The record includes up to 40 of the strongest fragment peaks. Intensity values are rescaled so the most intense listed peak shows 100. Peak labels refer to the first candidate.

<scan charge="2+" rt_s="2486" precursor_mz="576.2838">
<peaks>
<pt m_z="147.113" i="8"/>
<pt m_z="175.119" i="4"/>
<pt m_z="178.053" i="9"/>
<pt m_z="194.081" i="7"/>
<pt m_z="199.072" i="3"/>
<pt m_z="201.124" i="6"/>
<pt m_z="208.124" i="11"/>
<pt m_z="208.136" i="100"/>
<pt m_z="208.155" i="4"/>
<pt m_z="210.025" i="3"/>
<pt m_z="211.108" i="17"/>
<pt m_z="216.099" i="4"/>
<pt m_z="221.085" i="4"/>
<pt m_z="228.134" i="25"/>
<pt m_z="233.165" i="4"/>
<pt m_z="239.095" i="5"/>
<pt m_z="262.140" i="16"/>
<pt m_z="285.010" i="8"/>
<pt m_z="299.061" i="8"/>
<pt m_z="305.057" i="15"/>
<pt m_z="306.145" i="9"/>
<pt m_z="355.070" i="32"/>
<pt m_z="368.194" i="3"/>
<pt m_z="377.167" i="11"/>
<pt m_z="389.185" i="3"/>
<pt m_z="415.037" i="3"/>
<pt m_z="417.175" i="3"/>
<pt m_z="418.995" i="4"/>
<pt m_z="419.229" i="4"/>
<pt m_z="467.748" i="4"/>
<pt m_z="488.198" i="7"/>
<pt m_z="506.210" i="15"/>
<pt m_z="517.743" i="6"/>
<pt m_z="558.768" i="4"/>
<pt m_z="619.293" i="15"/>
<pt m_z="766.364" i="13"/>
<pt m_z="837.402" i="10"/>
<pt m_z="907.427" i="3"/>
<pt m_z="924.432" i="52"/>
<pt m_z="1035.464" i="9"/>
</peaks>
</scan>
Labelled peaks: [(147.113, "y1"), (262.140, "y2"), (377.167, "y3"), (506.210, "y4"), (619.293, "y5"), (766.364, "y6"), (837.402, "y7"), (924.432, "y8"), (228.134, "b2"), (488.198, "y4-H2O"), (1035.464, "y9-NH3"), (517.743, "y9-H2O^2"), (211.108, "b2-NH3"), (368.194, "b4-H2O"), (216.099, "internal-QS"), (306.145, "internal-SAF"), (419.229, "internal-SAFI")]
Ranking: {"VQSAFIEDDK": "99%"}
Calculated mass: 1150.5506 Da
Precursor error: +2.1 ppm
Intensity explained: 48%
Cleavages seen: 8 of 9
Protein: Epididymis-specific alpha-mannosidase (Man2b2, O54782)
Position in protein: 769-778
Protein's organism: Mus musculus
Observed mass: 1150.553 Da
Order not fixed by the main ion series: V1-Q2

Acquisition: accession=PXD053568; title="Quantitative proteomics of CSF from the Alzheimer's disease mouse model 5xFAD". Taxonomy: Mus musculus. Recorded for this sample: material: cerebrospinal fluid. The protease used was trypsin. MS instrument: Q Exactive HF | fragmentation: HCD.